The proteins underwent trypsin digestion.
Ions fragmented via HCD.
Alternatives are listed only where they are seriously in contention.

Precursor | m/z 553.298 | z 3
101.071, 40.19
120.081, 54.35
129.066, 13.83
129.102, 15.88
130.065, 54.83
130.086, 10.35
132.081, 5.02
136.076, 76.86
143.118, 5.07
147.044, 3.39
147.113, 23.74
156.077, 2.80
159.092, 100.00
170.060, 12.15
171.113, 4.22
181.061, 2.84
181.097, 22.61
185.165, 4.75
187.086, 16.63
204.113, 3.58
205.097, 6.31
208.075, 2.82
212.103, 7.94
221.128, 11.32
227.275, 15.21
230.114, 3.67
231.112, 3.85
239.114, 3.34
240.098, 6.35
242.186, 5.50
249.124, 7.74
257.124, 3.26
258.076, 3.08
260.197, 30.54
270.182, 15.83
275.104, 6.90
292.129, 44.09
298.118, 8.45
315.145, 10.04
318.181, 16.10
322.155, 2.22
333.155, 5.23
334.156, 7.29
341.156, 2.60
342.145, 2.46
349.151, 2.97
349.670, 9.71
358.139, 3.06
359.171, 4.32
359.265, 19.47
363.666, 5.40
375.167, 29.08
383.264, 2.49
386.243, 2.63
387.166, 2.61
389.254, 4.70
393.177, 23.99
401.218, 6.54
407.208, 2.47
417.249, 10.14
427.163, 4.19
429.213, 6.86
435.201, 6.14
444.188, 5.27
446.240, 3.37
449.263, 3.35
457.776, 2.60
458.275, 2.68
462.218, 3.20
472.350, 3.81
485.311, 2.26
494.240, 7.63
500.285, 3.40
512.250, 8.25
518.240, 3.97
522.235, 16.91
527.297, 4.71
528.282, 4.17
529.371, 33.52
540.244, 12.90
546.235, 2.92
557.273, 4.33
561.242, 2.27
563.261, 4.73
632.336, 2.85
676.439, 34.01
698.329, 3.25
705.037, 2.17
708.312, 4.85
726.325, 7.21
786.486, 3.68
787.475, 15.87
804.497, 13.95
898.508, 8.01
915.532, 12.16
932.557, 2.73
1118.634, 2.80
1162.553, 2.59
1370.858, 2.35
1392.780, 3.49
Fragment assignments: y1 +K 147.11 | y2 +L 260.20 | y3 +V 359.27 | y4 +L 472.35 | y5 +G 529.37 | y6 +F 676.44 | y7 +Q 804.50 | y8 +Q 932.56 | y9 +W 1118.63 | b2 +YQ 292.13 | b3 +T 393.18 | b4 +F 540.24 | b5 +W 726.33 | y1-H2O 129.10 | y1-NH3 130.09 | y2-H2O 242.19 | y7-NH3 787.48 | y8-NH3 915.53 | b2-NH3 275.10 | b3-H2O 375.17 | b4-H2O 522.24 | b5-H2O 708.31 | a4 512.25 | a5 698.33 | int. GL-CO 143.12 | int. GL 171.11 | int. FG 205.10 | int. QT-H2O 212.10 | int. TF-CO 221.13 | int. QT 230.11 | int. TF-H2O 231.11 | int. TF 249.12 | int. QQ 257.12 | int. GLV 270.18 | int. WQ 315.15 | int. FGL 318.18 | int. QFG 333.16 | int. FW 334.16 | int. GLVL 383.26 | int. FGLV 417.25 | int. TFW 435.20 | int. QFGL 446.24 | int. QTFW 563.26 | imm(Q) 101.07 | imm(F) 120.08 | imm(Y) 136.08 | imm(W) 159.09
Call: YQTFWQQFGLVLK, near certain
Mods: none
Molecular formula: C82H116N18O19
Explained intensity: 71%
Bond coverage: 11 of 12
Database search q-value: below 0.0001
Precursor neutral mass: 1656.872 Da
Residues the ladder does not order: Y1-Q2